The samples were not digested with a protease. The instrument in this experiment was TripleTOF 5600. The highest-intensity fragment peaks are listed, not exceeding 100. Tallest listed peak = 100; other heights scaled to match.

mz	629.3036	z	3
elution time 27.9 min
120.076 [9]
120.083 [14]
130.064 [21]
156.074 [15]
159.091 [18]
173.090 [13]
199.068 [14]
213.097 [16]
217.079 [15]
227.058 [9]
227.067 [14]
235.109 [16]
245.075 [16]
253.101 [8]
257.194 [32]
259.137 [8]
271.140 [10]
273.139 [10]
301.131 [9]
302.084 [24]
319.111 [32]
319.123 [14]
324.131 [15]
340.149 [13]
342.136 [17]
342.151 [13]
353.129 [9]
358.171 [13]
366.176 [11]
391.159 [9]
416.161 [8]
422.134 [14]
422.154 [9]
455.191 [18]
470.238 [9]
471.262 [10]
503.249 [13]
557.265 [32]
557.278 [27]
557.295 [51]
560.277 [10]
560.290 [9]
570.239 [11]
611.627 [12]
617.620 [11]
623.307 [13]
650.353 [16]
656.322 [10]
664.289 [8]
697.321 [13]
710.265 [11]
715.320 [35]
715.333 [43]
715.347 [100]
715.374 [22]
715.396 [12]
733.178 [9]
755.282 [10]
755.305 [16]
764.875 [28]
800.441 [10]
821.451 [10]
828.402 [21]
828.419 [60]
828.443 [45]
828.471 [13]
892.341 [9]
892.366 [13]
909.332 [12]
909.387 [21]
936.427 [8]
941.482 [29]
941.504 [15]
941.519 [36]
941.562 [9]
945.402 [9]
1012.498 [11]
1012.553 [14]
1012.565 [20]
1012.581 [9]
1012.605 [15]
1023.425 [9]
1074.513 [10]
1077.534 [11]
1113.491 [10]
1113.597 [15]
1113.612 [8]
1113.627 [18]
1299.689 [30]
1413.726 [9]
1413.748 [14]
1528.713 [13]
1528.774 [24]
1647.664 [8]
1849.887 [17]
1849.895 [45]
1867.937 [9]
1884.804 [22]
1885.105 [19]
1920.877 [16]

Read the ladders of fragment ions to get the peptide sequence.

Neutral mass 1884.889 Da (precursor m/z 629.3036, 3+).

We read the y series from the C-terminus, starting from water plus a proton (19.018):
y1 156.074: +137.056 = H
y2 213.097: +57.023 = G
y3 342.136: +129.039 = E
y4 470.238: +128.102 = K
y5 557.265: +87.027 = S
y7 715.333: +158.068 = possibly A + S, or G + T (order not shown)
y8 828.419: +113.086 = L/I
y9 941.504: +113.085 = L/I
y10 1012.553: +71.049 = A
y11 1113.597: +101.044 = T
y12 1299.689: +186.092 = W
y13 1413.726: +114.037 = N
Step from the last y ion to MH+: 472.17 = unidentified residues

b ladder (N-terminus first), start = proton (1.007):
b2 245.075: +244.068 = possibly D + E (order not shown)
b3 358.171: +113.096 = L/I
b ion 945.402: +587.231 = unidentified residues

Between the cleavages of b 358.171 and y 1413.726, by the precursor mass: 115.01 = D

From these steps alone: [gap 244.068]LDNWTALL[gap 158.068]SKEGH. L stands for leucine or isoleucine, which have the same mass.

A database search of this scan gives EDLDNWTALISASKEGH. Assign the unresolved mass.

Gap 244.068 -> ED (244.070)
Gap 158.068 -> SA (158.069)
The whole peptide comes to 1884.885 Da, against 1884.889 measured.

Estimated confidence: 99%
Assignments: y1 156.074, W immonium 159.091, y2 213.097, a2 217.079, b2-H2O 227.067, b2 245.075, y3-H2O 324.131, b3-H2O 340.149, y3 342.136, b3 358.171, int(DNW) 416.161, b4-H2O 455.191, y4 470.238, y9++ 471.262, y5 557.265, y11++ 557.295, p-H2O+++ 623.307, y12++ 650.353, y7-H2O 697.321, y7 715.333, b6-H2O 755.305, y14++ 764.875, b15-H2O++ 828.402, y8 828.419, y9 941.504, b8 945.402, y10 1012.553, y11 1113.597, y12 1299.689, y13 1413.726, y14 1528.713